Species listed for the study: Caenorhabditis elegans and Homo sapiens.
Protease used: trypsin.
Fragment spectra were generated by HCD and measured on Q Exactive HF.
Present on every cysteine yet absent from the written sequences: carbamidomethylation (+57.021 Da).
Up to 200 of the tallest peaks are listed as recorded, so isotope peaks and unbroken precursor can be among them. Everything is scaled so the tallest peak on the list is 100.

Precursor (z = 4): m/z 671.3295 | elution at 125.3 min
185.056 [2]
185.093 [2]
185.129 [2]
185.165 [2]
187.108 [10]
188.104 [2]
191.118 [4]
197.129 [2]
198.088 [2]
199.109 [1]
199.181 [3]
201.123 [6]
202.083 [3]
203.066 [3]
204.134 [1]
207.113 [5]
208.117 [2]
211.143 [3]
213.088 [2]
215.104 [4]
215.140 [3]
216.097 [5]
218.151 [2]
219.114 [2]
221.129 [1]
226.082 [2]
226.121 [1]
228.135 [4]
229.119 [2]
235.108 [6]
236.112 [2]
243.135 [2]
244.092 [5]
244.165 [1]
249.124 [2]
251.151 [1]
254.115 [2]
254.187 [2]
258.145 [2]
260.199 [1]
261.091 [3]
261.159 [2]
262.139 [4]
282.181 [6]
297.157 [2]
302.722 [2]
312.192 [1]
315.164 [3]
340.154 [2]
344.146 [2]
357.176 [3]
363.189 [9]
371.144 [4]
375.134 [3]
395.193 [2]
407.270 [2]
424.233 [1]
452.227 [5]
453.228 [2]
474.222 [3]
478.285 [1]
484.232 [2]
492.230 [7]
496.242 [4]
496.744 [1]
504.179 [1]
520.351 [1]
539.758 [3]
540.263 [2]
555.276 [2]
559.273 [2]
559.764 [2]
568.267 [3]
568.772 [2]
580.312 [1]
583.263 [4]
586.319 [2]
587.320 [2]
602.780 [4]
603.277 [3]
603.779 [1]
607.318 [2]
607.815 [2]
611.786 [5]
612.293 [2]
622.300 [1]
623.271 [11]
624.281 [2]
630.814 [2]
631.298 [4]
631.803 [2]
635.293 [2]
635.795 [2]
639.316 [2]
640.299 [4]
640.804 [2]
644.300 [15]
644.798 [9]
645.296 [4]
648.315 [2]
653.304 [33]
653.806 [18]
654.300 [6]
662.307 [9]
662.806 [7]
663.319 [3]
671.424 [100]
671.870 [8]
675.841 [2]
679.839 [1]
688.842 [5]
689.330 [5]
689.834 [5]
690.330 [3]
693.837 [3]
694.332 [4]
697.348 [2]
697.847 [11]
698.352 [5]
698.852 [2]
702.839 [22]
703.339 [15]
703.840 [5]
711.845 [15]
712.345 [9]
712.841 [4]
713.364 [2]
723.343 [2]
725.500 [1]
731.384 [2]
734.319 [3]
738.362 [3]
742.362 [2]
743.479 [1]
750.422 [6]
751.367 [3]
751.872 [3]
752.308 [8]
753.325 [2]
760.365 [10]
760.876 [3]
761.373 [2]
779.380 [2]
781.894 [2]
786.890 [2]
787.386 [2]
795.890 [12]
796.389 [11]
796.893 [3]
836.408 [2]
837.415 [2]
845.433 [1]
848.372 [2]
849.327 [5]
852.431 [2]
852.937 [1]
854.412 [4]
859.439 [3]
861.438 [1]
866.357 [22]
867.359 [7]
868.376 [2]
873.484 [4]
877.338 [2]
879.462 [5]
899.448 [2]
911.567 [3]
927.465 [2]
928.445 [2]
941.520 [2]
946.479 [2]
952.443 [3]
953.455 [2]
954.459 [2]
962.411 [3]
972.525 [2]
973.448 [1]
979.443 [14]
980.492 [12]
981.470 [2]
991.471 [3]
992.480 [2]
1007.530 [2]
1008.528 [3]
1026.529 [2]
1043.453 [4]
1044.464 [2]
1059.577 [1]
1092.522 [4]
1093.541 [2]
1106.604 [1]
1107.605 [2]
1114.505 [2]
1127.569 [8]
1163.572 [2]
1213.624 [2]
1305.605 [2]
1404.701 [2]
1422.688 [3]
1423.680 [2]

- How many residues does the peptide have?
  Length: 25 residues.

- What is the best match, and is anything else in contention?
  NSLHMGTIHSGSTVPAILNEMETDK 0.99

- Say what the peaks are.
  262.139: y2, 363.189: y3, 492.230: y4, 623.271: y5, 752.308: y6, 866.357: y7, 979.443: y8, 1092.522: y9, 1163.572: y10, 630.814: y11^2, 202.083: b2, 315.164: b3, 452.227: b4, 583.263: b5, 640.299: b6, 854.412: b8, 991.471: b9, 496.242: b9^2, 539.758: b10^2, 568.267: b11^2, 611.786: b12^2, 662.307: b13^2, 1422.688: b14, 711.845: b14^2, 760.365: b15^2, 795.890: b16^2, 852.431: b17^2, 474.222: y4-H2O, 849.327: y7-NH3, 962.411: y8-NH3, 622.300: y11-NH3^2, 837.415: y16-H2O^2, 185.056: b2-NH3, 297.157: b3-H2O, 836.408: b8-H2O, 973.448: b9-H2O, 559.273: b11-H2O^2, 559.764: b11-NH3^2, 602.780: b12-H2O^2, 1305.605: b13-H2O, 653.304: b13-H2O^2, 702.839: b14-H2O^2, 751.367: b15-H2O^2, 786.890: b16-H2O^2, 787.386: b16-NH3^2, 424.233: a4, 612.293: a6, 185.129: AI internal, 197.129: VP internal, 201.123: SL internal, 215.140: TI internal, 216.097: NE-CO internal, 226.082: NE-H2O internal, 228.135: LN internal, 244.092: NE internal, 251.151: LH internal, 261.091: EM internal, 282.181: PAI internal, 357.176: LNE internal, 375.134: NEM internal, 504.179: NEME internal, 453.228: b4 13C, 496.744: b9^2 13C, 540.263: b10^2 13C, 568.772: b11^2 13C, 603.277: b12-H2O^2 13C, 603.779: b12-H2O^2 13C2, 653.806: b13-H2O^2 13C, 662.806: b13^2 13C, 703.339: b14-H2O^2 13C, 703.840: b14-H2O^2 13C2, 712.345: b14^2 13C, 712.841: b14^2 13C2, 751.872: b15-H2O^2 13C, 796.389: b16^2 13C, 796.893: b16^2 13C2, 852.937: b17^2 13C, 867.359: y7 13C, 992.480: b9 13C, 1423.680: b14 13C